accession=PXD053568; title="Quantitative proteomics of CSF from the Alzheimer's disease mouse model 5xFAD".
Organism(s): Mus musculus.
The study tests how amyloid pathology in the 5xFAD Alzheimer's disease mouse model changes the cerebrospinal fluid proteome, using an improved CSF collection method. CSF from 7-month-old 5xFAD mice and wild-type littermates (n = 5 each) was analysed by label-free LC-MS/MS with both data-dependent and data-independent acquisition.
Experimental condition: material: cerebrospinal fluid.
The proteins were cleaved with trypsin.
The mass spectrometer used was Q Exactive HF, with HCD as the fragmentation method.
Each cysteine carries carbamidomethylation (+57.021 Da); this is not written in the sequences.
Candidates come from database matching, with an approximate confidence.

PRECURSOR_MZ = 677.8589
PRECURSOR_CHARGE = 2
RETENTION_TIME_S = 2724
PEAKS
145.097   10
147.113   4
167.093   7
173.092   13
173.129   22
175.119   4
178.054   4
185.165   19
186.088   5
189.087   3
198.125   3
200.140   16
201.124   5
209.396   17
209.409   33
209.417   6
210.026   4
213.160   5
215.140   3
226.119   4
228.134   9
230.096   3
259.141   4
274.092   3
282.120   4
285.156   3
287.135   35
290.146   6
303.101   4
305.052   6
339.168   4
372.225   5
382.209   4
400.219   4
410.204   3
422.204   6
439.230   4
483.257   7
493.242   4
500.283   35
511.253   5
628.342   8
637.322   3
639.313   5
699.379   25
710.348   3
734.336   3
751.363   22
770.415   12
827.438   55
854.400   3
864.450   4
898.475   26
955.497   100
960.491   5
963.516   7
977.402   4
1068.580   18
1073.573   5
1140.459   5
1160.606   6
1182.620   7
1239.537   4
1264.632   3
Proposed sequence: TANLGAGAAQPLRD 99%
Modifications: none | Elemental formula: C56H95N19O20 | Calculated monoisotopic mass: 1353.7001 Da | Precursor error: +2.3 ppm | Backbone bonds with an ion: 10 of 13 | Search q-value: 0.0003 | Protein's organism: Mus musculus | Precursor neutral mass: 1353.703 Da | Termini: one end was not made by the enzyme
Peaks accounted for: 955.50 [y10], 827.44 [y8], 287.14 [b3], 500.28 [y4], 898.48 [y9], 699.38 [y6], 1068.58 [y11], 200.14 [NL-CO internal], 173.09 [b2], 770.42 [y7], 145.10 [a2], 228.13 [NL internal], 628.34 [y5], 483.26 [y4-NH3], 1182.62 [y12], 290.15 [y2], 372.23 [a4], 639.31 [b8-NH3], 186.09 [AN internal], 511.25 [b6-NH3], 400.22 [b4], 226.12 [QP internal], 439.23 [b5-H2O], 259.14 [a3], 382.21 [b4-H2O], 285.16 [NLG internal], 198.13 [QP-CO internal], 710.35 [b9-NH3]